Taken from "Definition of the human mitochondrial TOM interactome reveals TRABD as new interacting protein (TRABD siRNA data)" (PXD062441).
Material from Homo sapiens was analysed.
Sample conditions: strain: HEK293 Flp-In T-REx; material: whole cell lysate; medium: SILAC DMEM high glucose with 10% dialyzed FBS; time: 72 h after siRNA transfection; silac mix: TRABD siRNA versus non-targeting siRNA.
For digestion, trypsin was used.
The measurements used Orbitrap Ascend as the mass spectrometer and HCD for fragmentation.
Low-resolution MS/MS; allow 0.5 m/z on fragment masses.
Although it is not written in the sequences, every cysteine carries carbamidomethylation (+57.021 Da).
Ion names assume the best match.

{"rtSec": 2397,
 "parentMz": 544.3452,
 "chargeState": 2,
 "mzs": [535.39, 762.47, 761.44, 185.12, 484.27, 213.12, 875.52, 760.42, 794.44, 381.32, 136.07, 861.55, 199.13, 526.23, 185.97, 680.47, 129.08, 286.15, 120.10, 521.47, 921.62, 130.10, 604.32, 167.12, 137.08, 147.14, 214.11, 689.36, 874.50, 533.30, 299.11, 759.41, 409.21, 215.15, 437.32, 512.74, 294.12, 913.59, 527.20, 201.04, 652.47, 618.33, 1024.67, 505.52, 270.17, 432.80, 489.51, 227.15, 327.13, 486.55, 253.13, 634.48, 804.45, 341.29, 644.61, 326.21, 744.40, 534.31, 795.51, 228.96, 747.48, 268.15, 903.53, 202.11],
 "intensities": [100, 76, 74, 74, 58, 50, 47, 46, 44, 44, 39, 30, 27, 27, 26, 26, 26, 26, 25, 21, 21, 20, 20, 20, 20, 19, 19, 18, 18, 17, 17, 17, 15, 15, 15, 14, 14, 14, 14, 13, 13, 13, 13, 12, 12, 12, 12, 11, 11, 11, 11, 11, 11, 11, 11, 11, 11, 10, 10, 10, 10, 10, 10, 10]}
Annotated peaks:
m/z 185.12: y1
m/z 341.29: y3
m/z 680.47: y6
m/z 432.80: y8(2+)
m/z 921.62: y9
m/z 521.47: b5
m/z 634.48: b6
m/z 747.48: b7
m/z 804.45: b8
m/z 903.53: b9
m/z 167.12: y1-H2O
m/z 437.32: y4-NH3
m/z 294.12: b3-NH3
m/z 535.39: prec-H2O(2+)
Call: R[Label:13C(6)15N(4)]GSPLLIGVR[Label:13C(6)15N(4)] (prob. 0.99)
PTMs: a heavy SILAC label on R1 and a heavy SILAC label on R10; Molecular formula: C35[13C]12H86N8[15N]8O12; Monoisotopic mass: 1086.6777 Da; Matched intensity: 24%; Backbone bonds with an ion: 8 of 9; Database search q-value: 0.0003